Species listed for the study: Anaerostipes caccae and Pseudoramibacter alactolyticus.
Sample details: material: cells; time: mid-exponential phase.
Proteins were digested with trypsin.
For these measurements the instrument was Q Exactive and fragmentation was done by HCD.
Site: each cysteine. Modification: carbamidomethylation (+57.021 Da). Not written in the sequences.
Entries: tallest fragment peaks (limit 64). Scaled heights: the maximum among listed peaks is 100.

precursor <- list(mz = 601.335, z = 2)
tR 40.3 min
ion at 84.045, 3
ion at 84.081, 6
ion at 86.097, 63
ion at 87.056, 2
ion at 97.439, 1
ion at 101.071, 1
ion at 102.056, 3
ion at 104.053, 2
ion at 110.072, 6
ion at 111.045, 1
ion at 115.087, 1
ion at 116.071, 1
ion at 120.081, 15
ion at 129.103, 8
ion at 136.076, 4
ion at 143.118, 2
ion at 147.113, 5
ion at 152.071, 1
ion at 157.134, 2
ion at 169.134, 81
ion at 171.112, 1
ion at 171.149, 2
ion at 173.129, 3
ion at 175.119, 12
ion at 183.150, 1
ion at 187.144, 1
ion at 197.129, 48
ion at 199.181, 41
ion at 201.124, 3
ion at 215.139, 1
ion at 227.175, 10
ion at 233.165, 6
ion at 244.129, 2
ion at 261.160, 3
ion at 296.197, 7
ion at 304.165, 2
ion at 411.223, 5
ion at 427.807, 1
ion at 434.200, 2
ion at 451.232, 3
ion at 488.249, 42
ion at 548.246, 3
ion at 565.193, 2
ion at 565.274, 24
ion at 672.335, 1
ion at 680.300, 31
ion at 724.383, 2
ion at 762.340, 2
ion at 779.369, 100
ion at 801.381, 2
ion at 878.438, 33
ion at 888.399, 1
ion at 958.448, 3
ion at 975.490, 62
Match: LLPVVDNFER (confidence 99%)
Mods: none
Share of listed intensity explained: 88%
Bonds covered: 8 of 9
From protein: Protein GrpE (grpE, B0ME08)
Position in protein: 93-102
Organism: Anaerostipes caccae
Stretches of unproven order: none
Marked peaks: 84.045 is imm. E-18 | 86.097 is imm. L/I | 87.056 is imm. N | 102.056 is imm. E | 120.081 is imm. F | 169.134 is int. PV-28 | 175.119 is y1 | 197.129 is int. PV | 199.181 is a2 | 227.175 is b2 | 296.197 is int. PVV | 304.165 is y2 | 411.223 is int. PVVD | 434.200 is y3-17 | 451.232 is y3 | 488.249 is y8^2+ | 548.246 is y4-17 | 565.274 is y4 | 672.335 is int. PVVDNF | 680.300 is y5 | 762.340 is y6-17 | 779.369 is y6 | 878.438 is y7 | 975.490 is y8